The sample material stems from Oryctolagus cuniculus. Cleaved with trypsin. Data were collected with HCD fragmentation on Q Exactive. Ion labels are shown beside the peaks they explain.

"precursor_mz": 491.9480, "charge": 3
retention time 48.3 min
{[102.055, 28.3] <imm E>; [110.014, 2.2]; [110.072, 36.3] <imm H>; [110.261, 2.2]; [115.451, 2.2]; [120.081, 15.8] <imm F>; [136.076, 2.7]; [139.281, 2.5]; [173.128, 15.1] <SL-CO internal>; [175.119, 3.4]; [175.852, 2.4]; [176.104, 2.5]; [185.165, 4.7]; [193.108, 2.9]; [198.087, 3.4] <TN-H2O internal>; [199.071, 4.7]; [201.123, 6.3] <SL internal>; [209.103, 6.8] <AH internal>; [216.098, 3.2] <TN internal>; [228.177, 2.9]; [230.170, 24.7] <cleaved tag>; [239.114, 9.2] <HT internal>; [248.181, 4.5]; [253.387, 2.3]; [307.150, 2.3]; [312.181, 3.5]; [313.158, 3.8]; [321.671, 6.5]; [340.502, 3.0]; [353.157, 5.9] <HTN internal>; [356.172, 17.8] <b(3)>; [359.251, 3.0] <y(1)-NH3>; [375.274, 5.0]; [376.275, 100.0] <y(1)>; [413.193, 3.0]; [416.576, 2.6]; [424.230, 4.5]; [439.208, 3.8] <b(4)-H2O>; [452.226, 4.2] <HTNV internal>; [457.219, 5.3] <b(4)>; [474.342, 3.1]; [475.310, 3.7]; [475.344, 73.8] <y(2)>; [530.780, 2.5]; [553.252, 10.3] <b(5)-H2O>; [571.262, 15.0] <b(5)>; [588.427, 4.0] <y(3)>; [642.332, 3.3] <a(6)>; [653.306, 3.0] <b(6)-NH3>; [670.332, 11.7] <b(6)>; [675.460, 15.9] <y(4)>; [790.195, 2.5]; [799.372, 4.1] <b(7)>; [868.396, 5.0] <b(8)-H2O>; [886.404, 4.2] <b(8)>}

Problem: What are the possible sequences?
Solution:
1. FAHTNVESLVK(tmt), probability 99%